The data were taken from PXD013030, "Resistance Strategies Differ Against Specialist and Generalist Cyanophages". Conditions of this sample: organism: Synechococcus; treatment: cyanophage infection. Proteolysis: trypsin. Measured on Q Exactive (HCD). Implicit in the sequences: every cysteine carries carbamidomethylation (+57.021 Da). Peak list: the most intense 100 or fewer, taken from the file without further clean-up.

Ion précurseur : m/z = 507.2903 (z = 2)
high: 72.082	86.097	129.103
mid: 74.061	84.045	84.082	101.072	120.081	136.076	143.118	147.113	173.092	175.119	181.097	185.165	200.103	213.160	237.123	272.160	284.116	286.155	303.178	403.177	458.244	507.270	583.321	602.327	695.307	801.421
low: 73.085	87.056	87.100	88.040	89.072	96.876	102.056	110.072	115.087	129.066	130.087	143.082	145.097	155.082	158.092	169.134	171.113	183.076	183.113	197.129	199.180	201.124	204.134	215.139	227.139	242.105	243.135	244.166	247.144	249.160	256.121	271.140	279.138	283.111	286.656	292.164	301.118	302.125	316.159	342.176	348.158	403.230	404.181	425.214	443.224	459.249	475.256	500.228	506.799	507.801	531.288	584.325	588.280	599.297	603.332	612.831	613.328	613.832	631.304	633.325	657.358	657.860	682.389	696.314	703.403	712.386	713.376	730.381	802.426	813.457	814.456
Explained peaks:
72.082 imm. V
73.085 imm. V M+1
84.045 imm. Q-17
86.097 imm. L/I
87.100 imm. L/I M+1
88.040 imm. D
101.072 imm. Q
158.092 y1-17
175.119 y1
185.165 a2
213.160 b2
271.140 int AQA
286.155 y2-17
303.178 y2
531.288 y4
602.327 y5
603.332 y5 M+1
730.381 y6
801.421 y7
802.426 y7 M+1
Assignment: VLAQALDQR
Probability: 99%
Elemental formula: C43H76N14O14
Error: -0.5 ppm
Explained intensity: 37%
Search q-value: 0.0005
Order taken from the database: V1-L2, L6-D7